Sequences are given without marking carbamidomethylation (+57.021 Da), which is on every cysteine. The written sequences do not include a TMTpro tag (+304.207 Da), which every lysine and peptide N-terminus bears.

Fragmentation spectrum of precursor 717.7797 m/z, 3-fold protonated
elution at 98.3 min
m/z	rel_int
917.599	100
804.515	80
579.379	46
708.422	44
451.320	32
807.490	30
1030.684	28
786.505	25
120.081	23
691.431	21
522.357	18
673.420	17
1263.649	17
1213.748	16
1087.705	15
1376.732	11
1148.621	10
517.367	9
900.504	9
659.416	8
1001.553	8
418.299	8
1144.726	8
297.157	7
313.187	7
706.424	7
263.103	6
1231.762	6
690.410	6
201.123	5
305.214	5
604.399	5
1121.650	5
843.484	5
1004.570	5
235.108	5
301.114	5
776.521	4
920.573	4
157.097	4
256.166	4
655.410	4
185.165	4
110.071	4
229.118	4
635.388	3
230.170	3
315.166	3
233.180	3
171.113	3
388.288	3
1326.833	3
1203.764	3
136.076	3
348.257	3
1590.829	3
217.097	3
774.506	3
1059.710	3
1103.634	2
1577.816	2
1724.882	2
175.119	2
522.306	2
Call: IVSSLLLGGSLVEGAK
Estimated confidence: confident, 99%
Mods: only the fixed ones
Intensity explained: 75%
Cleavages seen: 15 of 15
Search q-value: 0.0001
Species: Rattus norvegicus
Precursor neutral mass: 2150.317 Da
Order not fixed by the main ion series: none
Explained peaks: 171.11 is int(LG), 201.12 is int(SL), 229.12 is int(VE), 305.21 is tag ion, 315.17 is int(LGGS), 418.30 is b1, 451.32 is y1, 517.37 is b2, 522.36 is y2, 579.38 is y3, 604.40 is b3, 673.42 is b4-H2O, 690.41 is y4-H2O, 691.43 is b4, 708.42 is y4, 776.52 is a5, 786.51 is b5-H2O, 804.52 is b5, 807.49 is y5, 917.60 is b6, 920.57 is y6, 1030.68 is b7, 1059.71 is a8, 1087.71 is b8, 1103.63 is y9-H2O, 1121.65 is y9, 1144.73 is b9, 1203.76 is a10, 1213.75 is b10-H2O, 1231.76 is b10, 1326.83 is b11-H2O

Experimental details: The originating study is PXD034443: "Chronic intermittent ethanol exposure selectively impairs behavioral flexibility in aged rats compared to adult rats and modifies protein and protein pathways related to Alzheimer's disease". Sample: Rattus norvegicus. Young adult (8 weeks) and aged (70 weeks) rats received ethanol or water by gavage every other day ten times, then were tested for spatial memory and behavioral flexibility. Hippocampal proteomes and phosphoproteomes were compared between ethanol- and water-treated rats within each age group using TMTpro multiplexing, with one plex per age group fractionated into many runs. Sample conditions: material: hippocampus; time: aged (70 weeks old at start); tmt mix: ethanol gavage and water gavage rats; fraction: 3. Proteins were proteolysed with trypsin. Instrument for these spectra: Q Exactive HF.